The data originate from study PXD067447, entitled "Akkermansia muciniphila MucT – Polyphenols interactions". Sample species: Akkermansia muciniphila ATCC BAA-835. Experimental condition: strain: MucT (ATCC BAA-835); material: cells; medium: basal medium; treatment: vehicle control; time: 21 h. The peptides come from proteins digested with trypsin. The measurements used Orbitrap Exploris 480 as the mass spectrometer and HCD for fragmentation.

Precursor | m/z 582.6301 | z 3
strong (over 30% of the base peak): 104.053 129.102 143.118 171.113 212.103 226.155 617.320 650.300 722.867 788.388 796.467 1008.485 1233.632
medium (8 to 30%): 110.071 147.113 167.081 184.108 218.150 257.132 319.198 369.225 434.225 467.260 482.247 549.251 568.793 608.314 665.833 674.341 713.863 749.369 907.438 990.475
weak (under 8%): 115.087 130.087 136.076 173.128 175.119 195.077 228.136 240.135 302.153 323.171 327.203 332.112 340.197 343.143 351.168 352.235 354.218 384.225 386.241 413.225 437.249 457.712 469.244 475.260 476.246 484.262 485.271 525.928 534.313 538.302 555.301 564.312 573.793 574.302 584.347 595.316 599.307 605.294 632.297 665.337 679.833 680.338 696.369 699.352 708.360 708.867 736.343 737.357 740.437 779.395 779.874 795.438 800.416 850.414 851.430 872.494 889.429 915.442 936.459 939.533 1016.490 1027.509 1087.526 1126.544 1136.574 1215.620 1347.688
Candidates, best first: {"GLMPNPKTGTVTDDTAK": "high, 99%"}
Modified residues: none | Formula: C73H124N20O27S | Monoisotopic mass: 1744.8665 Da | Matched intensity: 78% | Bond coverage: 15 of 16 | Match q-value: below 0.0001 | Protein match: Large ribosomal subunit protein uL1 (rplA, B2UQY5)
Peak assignments:
- y1+, 147.113
- y2+, 218.150
- y3+, 319.198
- y4+, 434.225
- y5+, 549.251
- y6+, 650.300
- y7+, 749.369
- y8+, 850.414
- y9+, 907.438
- y10+, 1008.485
- y11+, 1136.574
- y11++, 568.793
- y12+, 1233.632
- y12++, 617.320
- y13++, 674.341
- y14++, 722.867
- y14+++, 482.247
- y15++, 788.388
- y15+++, 525.928
- b2+, 171.113
- b3+, 302.153
- y1-H2O+, 129.102
- y1-NH3+, 130.087
- y9-H2O+, 889.429
- y10-H2O+, 990.475
- y12-H2O+, 1215.620
- y12-H2O++, 608.314
- y13-H2O++, 665.337
- y13-NH3++, 665.833
- y14-H2O++, 713.863
- y15-NH3++, 779.874
- a2+, 143.118
- PN-CO internal, 184.108
- PN internal, 212.103
- PK internal, 226.155
- PKT internal, 327.203
- TDD internal, 332.112
- NPK internal, 340.197
- MPN internal, 343.143
- PKTG internal, 384.225
- PNPK internal, 437.249
- PKTGT internal, 485.271
- PNPKT internal, 538.302
- PNPKTG internal, 595.316
- imm(M), 104.053